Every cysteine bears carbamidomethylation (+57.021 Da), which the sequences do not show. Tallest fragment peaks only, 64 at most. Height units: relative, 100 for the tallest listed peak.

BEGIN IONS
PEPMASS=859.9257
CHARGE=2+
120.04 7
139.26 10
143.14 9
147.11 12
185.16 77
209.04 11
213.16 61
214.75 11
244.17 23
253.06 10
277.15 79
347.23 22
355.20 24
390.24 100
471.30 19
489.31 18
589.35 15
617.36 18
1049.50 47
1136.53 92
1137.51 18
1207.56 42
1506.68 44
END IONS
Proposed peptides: {"IVANNASSEDELETVK": 0.90}
Molecular formula: C71H119N19O30
Monoisotopic mass: 1717.8370 Da
Precursor error: -0.1 ppm
Matched intensity: 54%
Backbone bonds with an ion: 7 of 15
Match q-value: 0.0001
Taxon: Trichoplusia ni
Neutral mass: 1717.837 Da
Order taken from the database: I1-V2, A3-N5, S8-E11, L12-E13, T14-V15
Matched peaks:
ion	m/z
y1	147.11
a2	185.16
b2	213.16
y3	347.23
y5	589.35
y9	1049.50
y10	1136.53
y11	1207.56
y14	1506.68

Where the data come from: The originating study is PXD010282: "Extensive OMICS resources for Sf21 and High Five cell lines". Species in the dataset: Spodoptera frugiperda and Trichoplusia ni. The sample: strain: High Five; material: cells; extract: tryptic peptides, high pH reversed-phase prefractionated; method: MaxQuant Andromeda peak list, HCD FTMS. Enzyme used for proteolysis: trypsin. Peaks come from MaxQuant's processed lists, in which most multiply charged fragments are given as 1+.